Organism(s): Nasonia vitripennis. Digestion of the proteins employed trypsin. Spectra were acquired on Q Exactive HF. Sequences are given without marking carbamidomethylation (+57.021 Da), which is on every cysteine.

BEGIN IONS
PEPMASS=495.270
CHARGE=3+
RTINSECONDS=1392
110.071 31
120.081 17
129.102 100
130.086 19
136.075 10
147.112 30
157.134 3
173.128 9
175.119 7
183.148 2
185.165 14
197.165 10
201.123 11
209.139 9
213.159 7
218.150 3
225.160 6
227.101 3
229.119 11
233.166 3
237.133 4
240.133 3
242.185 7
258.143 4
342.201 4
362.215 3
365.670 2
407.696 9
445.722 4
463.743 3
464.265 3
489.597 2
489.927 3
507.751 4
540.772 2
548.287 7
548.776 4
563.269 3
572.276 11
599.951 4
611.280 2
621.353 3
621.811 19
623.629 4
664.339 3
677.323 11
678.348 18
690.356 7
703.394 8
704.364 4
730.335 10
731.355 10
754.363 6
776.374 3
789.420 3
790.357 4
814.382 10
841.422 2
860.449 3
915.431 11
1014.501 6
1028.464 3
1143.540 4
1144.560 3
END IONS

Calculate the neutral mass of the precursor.
The value is 1482.788 Da, the product of (m/z − 1.00728) and 3.

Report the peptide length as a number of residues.
A total of 12 residues.

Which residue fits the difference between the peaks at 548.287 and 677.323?
A difference of 129.036 is observed; it matches glutamate (E), residue mass 129.043.

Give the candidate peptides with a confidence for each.
KLVEVTHECLQK (confidence 99%)

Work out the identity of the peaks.
147.112 y(1) | 548.287 y(4) | 677.323 y(5) | 814.382 y(6) | 407.696 y(6)++ | 915.431 y(7) | 1014.501 y(8) | 507.751 y(8)++ | 1143.540 y(9) | 572.276 y(9)++ | 621.811 y(10)++ | 678.348 y(11)++ | 242.185 b(2) | 548.776 b(9)++ | 129.102 y(1)-H2O | 130.086 y(1)-NH3 | 258.143 y(2)-NH3 | 563.269 y(9)-H2O++ | 225.160 b(2)-NH3 | 489.597 p-NH3+++ | 342.201 int(LVE) | 110.071 imm H | 489.927 p-NH3+++ isotope

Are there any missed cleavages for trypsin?
n = 1; after K1.

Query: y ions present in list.
y1, y4, y5, y6, y7, y8, y9, y10 and y11.

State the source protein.
Methionine aminopeptidase (100122741, A0A7M7LRJ1), residues 236 to 247.

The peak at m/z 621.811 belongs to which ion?
The peak at m/z 621.811 comes from y(10)++, that is, the last 10 residues (VEVTHECLQK), charge 2+.